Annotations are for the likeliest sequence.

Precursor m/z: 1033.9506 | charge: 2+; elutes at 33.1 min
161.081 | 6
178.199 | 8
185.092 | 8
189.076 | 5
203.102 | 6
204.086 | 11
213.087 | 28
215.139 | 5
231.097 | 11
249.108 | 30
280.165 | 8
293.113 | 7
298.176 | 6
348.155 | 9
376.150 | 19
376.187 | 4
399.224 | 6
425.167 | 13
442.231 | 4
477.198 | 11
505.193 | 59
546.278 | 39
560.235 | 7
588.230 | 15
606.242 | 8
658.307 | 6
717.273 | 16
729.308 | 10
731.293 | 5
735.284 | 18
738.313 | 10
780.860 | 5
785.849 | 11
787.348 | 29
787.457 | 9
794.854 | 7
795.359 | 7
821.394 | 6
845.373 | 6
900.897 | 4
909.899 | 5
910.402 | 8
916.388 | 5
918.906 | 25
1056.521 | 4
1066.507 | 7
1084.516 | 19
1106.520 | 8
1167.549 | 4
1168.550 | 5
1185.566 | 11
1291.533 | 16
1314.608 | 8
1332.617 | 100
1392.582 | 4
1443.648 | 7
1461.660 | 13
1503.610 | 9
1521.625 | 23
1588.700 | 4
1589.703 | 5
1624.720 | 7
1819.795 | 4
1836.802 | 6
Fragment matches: 249.108 y2, 546.278 y5, 1106.520 y10, 1332.617 y12, 1461.660 y13, 1624.720 y14, 1836.802 y16, 918.906 y16²⁺, 231.097 b2, 606.242 b5, 735.284 b6, 1392.582 b12, 1521.625 b13, 909.899 b16²⁺, 1314.608 y12-H2O, 1443.648 y13-H2O, 213.087 b2-H2O, 425.167 b4-H2O, 588.230 b5-H2O, 717.273 b6-H2O, 1503.610 b13-H2O, 900.897 b16-H2O²⁺, 203.102 a2, 185.092 internal PS, 215.139 internal IT, 280.165 internal PSI-H2O, 293.113 internal YE, 298.176 internal PSI, 376.150 internal PDY, 399.224 internal PSIT, 442.231 internal PESK, 477.198 internal TPDY, 505.193 internal PDYE, 658.307 internal PESKTD, 731.293 internal PDYEPE, 910.402 b16²⁺+i
Candidates, best first: {"ETPDYEPESKTDEPSITE": "highly likely, 90%"}
Molecular formula: C87H131N19O39; Calculated mass: 2065.8852 Da; Mass error: +0.7 ppm; Cleavages seen: 8 of 17; Organism: Physcomitrium patens; Measured neutral mass: 2065.887 Da

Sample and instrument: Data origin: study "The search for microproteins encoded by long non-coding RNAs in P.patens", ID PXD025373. In terms of species, the sample is from Physcomitrium patens. Experimental condition: material: gametophore; extract: endogenous peptides. Digestion enzyme: none used. Setup: Q Exactive HF, HCD.